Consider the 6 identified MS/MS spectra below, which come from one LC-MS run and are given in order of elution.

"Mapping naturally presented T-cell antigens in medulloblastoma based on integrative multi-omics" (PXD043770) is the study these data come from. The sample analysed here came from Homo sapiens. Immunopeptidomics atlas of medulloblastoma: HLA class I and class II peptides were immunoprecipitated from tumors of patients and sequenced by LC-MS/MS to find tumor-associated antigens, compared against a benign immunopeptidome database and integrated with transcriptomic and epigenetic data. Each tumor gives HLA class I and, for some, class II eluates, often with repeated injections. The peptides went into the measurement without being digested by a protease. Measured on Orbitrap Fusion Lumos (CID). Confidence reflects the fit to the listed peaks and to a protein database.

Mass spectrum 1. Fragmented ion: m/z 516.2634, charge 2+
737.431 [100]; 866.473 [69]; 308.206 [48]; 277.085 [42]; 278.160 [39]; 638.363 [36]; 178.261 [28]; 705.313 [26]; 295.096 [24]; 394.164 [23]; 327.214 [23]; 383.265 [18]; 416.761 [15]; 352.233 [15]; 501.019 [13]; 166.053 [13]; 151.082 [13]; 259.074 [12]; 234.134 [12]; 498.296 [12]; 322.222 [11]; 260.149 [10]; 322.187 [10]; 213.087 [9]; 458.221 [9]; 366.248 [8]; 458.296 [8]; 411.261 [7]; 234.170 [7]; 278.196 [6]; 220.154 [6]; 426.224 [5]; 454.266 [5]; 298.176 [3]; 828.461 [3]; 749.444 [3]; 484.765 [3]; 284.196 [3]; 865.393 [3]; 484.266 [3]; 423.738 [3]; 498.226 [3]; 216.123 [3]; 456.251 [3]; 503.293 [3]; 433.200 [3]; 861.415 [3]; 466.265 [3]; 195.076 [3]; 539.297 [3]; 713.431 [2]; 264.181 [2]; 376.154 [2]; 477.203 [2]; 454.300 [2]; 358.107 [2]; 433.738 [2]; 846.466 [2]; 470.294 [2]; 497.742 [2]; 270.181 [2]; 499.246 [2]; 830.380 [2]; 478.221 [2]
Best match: VARPDVVEM(ox)
Chance of being right: 0.99
Calculated monoisotopic mass: 1030.5117 Da; Share of listed intensity explained: 50%; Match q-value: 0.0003; Protein match: Splicing factor 3B subunit 2 (SF3B2, Q13435); Protein positions: 469-477
Assigned peaks:
737.431: b7
866.473: b8
277.085: y2-H2O
638.363: b6
705.313: y6
295.096: y2
394.164: y3
327.214: b3
166.053: y1
213.087: internal-PD
484.765: precursor-CH4SO++ isotope
484.266: precursor-CH4SO++
861.415: y7
539.297: b5
376.154: y3-H2O
433.738: b8++

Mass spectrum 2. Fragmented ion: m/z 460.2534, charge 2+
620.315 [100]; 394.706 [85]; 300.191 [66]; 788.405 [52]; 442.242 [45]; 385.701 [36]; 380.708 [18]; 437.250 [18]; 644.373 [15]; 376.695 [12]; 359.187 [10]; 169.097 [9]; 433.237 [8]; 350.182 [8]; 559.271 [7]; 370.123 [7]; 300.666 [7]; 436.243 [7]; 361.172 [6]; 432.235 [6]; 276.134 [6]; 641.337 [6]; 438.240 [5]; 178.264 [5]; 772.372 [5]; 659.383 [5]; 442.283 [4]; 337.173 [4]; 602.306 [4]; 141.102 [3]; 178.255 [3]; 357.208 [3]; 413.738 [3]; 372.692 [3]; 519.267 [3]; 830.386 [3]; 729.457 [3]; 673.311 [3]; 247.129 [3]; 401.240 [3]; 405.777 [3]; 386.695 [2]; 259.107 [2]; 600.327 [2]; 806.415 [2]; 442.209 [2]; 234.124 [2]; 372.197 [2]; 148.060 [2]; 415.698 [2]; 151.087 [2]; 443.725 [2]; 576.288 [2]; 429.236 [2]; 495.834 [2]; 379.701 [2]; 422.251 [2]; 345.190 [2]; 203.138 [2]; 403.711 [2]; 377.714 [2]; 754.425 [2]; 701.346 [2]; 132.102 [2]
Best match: FQRSTPAI
Chance of being right: 0.99
Calculated monoisotopic mass: 918.4923 Da; Share of listed intensity explained: 72%; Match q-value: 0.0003; Protein match: NADH-cytochrome b5 reductase 3 (CYB5R3, P00387); Protein positions: 27-34
Assigned peaks:
620.315: b5
394.706: b7++
300.191: y3
788.405: b7
442.242: internal-RSTP
385.701: b7-H2O++
644.373: y6
359.187: b6++
169.097: internal-PA
350.182: b6-H2O++
432.235: b3
276.134: b2
602.306: b5-H2O
141.102: internal-PA-CO
519.267: b4
401.240: y4
259.107: b2-NH3
372.197: internal-QRS
345.190: internal-RST
203.138: y2
377.714: y7-H2O++
754.425: y7-H2O
132.102: y1

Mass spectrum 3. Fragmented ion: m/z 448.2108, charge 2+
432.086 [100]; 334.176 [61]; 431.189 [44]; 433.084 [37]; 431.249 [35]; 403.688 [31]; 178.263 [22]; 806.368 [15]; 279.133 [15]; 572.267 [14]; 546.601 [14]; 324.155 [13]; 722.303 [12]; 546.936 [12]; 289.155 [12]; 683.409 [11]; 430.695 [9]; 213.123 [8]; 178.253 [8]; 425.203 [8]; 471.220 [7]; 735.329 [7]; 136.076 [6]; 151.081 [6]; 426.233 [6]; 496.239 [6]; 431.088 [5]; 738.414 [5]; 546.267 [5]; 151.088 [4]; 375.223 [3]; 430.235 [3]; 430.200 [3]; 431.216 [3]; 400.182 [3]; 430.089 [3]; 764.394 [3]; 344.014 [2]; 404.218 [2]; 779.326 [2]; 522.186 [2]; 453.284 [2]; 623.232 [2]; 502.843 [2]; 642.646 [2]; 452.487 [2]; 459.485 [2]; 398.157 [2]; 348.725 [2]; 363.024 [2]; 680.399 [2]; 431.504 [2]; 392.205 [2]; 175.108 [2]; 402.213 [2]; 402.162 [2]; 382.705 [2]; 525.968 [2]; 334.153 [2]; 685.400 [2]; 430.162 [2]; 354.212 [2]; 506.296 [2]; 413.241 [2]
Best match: NEGVATYAA
Chance of being right: 0.90
Calculated monoisotopic mass: 894.4083 Da; Share of listed intensity explained: 13%; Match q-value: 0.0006; Protein match: Catenin beta-1 (CTNNB1, P35222); Protein positions: 648-656
Assigned peaks:
806.368: b8
572.267: b6
324.155: y3
425.203: y4
471.220: b5
735.329: b7
136.076: imm(Y)
496.239: y5
400.182: b4
Further peaks fit a co-eluting peptide: AM(ox)DTSTVGV (2+, m/z 448.70): y2 175.108, y4 375.223, b5 522.186, b6 623.232, b7 722.303, b8 779.326

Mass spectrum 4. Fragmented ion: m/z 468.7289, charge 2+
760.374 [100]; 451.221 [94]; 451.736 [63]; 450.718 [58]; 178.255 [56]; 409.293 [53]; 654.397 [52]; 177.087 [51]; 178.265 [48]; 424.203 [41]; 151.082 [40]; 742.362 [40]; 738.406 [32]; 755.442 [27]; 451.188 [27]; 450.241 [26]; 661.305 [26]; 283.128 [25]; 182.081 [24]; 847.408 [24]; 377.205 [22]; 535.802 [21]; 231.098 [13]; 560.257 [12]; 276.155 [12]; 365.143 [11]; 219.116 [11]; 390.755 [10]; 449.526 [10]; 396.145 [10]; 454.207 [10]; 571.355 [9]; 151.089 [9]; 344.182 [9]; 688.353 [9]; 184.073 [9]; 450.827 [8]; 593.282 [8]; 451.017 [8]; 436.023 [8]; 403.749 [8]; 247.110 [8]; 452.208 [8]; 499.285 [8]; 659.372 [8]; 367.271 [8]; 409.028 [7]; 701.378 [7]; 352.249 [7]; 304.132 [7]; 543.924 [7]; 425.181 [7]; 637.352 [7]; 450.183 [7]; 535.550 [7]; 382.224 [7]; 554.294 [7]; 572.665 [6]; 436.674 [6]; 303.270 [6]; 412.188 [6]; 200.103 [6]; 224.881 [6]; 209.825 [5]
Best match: TELESTVSA
Chance of being right: 0.99
Calculated monoisotopic mass: 935.4448 Da; Share of listed intensity explained: 25%; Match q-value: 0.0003; Protein match: Son of sevenless homolog 2 (SOS2, Q07890); Protein positions: 1074-1082
Assigned peaks:
760.374: b7
177.087: y2
742.362: b7-H2O
661.305: b6
847.408: b8
377.205: y4
231.098: b2
560.257: b5
276.155: y3
344.182: b3
688.353: y7-H2O
593.282: y6

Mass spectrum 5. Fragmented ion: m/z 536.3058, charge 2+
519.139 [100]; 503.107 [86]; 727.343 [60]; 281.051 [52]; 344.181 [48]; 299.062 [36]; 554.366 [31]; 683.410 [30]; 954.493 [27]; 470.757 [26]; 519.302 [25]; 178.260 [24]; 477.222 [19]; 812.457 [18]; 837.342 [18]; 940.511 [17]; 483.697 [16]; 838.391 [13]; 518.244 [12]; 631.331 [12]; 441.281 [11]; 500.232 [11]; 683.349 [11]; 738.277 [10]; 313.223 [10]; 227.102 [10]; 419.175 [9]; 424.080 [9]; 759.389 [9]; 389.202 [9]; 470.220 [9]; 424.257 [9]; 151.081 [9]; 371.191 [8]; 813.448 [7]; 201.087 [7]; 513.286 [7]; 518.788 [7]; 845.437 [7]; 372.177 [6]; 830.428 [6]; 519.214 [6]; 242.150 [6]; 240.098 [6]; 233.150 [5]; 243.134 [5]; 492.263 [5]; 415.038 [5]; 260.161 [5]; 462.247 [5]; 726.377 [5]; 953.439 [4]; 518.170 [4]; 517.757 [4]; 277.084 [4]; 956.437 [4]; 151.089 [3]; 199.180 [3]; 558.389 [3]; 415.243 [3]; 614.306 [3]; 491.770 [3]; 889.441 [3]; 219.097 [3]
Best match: KIAQLEEQL
Chance of being right: 0.99
Calculated monoisotopic mass: 1070.5972 Da; Share of listed intensity explained: 26%; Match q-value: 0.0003; Protein match: Myosin-9 (MYH9, P35579); Protein positions: 1815-1823
Assigned peaks:
554.366: b5
683.410: b6
470.757: b8++
812.457: b7
940.511: b8
518.244: y4
631.331: y5
441.281: b4
500.232: y4-H2O
313.223: b3
759.389: y6
389.202: y3
424.257: b4-NH3
371.191: y3-H2O
372.177: y3-NH3
830.428: y7
242.150: y2-H2O
243.134: y2-NH3
260.161: y2
462.247: b8-NH3++
614.306: y5-NH3

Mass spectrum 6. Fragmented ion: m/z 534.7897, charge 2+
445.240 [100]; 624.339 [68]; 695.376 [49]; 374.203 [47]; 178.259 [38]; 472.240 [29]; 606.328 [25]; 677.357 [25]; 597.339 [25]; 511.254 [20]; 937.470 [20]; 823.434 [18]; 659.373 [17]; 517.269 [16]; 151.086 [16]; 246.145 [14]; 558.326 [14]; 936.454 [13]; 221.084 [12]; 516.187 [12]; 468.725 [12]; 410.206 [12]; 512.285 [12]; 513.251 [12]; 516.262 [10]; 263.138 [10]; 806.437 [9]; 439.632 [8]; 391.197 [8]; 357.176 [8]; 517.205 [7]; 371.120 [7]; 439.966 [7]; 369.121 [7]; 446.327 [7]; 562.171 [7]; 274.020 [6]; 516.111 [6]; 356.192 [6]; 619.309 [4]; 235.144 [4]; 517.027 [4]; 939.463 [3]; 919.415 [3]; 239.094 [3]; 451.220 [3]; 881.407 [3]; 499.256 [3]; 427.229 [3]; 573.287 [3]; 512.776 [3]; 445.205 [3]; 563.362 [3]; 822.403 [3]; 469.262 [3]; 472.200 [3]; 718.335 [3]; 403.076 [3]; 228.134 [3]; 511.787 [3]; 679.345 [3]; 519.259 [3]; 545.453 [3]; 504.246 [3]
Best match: YVFTLAQNL
Chance of being right: 0.99
Calculated monoisotopic mass: 1067.5651 Da; Share of listed intensity explained: 55%; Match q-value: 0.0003; Protein match: Utrophin (UTRN, P46939); Protein positions: 2285-2293
Assigned peaks:
445.240: y4
624.339: b5
695.376: b6
374.203: y3
606.328: b5-H2O
511.254: b4
937.470: b8
823.434: b7
659.373: y6
246.145: y2
558.326: y5
410.206: b3
263.138: b2
806.437: y7
357.176: y3-NH3
356.192: y3-H2O
235.144: a2
427.229: y4-H2O
228.134: y2-H2O